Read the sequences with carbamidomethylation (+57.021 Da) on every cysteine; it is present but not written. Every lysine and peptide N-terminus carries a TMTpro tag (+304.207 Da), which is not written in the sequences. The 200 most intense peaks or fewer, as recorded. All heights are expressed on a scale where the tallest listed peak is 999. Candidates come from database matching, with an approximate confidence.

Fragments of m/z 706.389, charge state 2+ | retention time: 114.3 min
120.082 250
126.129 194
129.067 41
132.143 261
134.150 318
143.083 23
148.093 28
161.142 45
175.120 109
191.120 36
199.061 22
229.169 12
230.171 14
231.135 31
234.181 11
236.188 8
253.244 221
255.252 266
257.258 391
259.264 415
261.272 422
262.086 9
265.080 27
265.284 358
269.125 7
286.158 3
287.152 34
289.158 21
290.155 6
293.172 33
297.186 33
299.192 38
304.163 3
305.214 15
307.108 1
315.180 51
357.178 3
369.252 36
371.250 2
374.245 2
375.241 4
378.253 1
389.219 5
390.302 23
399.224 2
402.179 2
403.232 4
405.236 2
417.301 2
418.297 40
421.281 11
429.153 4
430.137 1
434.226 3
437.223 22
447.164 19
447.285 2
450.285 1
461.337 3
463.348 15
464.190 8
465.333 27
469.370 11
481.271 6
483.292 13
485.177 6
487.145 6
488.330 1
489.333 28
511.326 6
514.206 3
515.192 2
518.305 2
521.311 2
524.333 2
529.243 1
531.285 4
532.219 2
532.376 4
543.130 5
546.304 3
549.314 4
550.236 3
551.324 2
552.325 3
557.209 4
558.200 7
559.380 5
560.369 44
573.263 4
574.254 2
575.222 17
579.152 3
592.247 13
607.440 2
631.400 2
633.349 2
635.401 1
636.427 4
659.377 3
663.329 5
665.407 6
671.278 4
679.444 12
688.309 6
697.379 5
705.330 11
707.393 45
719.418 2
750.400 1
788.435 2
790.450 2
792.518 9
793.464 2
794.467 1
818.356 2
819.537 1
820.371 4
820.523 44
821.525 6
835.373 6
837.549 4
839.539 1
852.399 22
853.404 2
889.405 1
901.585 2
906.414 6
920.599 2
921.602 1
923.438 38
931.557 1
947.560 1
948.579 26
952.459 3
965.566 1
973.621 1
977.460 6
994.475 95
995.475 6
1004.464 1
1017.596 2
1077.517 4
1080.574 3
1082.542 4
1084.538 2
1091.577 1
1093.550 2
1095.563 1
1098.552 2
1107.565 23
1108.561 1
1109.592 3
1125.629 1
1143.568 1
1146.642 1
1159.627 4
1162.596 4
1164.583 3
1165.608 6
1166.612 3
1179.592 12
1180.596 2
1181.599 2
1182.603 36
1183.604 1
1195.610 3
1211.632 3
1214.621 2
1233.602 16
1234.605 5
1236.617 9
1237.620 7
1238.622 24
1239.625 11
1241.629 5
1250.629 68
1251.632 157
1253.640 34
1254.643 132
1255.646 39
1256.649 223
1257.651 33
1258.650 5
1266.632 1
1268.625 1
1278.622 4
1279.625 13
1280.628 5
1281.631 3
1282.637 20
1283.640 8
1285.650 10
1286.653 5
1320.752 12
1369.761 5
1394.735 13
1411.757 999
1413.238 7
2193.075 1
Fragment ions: 175.120 [y1 +R] | 304.163 [y2 +E] | 464.190 [y3 +C] | 592.247 [y4 +Q] | 852.399 [y6 +FL] | 923.438 [y7 +A] | 994.475 [y8 +A] | 418.297 [b1 +I] | 489.333 [b2 +A] | 560.369 [b3 +A] | 820.523 [b5 +FL] | 948.579 [b6 +Q] | 447.164 [y3-NH3] | 575.222 [y4-NH3] | 688.309 [y5-NH3] | 835.373 [y6-NH3] | 906.414 [y7-NH3] | 931.557 [b6-NH3] | 1091.577 [b7-NH3] | 390.302 [a1] | 461.337 [a2] | 532.376 [a3] | 697.379 [prec-H2O²⁺] | 1411.757 [prec] | 120.082 [immonium F] | 305.214 [cleaved tag] | 126.129 [reporter] | 132.143 [reporter] | 134.150 [reporter] | 821.525 [b5 iso1] | 853.404 [y6 iso1] | 995.475 [y8 iso1]
Possible identities: {"IAAFLQCER": "high"}
Mods: only the fixed ones | Monoisotopic mass: 1410.7614 Da | Backbone bonds with an ion: 7 of 8 | Organism: Cricetulus griseus | Observed mass: 1410.763 Da

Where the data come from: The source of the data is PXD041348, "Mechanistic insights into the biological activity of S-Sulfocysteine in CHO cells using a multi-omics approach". Sample origin: Cricetulus griseus. Sample details: run type: fraction series; strain: CHO-K1 GS; material: cells; extract: tryptic peptides, high pH reversed-phase fraction; fraction: fraction 4. Digested with trypsin. Spectra were acquired on timsTOF Pro.